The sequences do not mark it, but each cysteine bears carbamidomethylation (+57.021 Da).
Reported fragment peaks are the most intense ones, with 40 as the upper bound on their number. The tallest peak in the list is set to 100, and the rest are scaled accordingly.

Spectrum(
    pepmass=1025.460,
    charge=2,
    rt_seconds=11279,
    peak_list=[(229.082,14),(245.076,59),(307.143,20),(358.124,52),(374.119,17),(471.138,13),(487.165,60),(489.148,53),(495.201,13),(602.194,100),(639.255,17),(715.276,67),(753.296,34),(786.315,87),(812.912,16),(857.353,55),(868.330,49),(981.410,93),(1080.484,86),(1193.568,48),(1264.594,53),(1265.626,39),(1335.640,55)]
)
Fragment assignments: y2 at 307.143, y4 at 495.201, y6 at 639.255, y7 at 753.296, y8 at 868.330, y9 at 981.410, y10 at 1080.484, y11 at 1193.568, y12 at 1264.594, y13 at 1335.640, b2 at 229.082, b3 at 358.124, b4 at 487.165, b5 at 602.194, b6 at 715.276, b7 at 786.315, b8 at 857.353, internal-DE at 245.076, internal-DEE at 374.119, internal-DEED at 489.148
Putative IDs:
1. (ac)-ADEEDIAALVIDNGSGMCK: very strong, 99%
Modifications: acetylation on the N-terminus
Theoretical neutral mass: 2048.9031 Da
Explained intensity: 94%
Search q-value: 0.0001
Measured neutral mass: 2048.905 Da

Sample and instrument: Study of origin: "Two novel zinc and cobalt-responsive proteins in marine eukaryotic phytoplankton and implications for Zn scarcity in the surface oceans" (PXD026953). Sample conditions: organism: Thalassiosira pseudonana; strain: CCMP1335; material: whole cells; treatment: zinc added (no cobalt); time: log phase; medium: EDTA-buffered trace metal seawater medium. Proteolytic enzyme: trypsin. Instrument used: Q Exactive.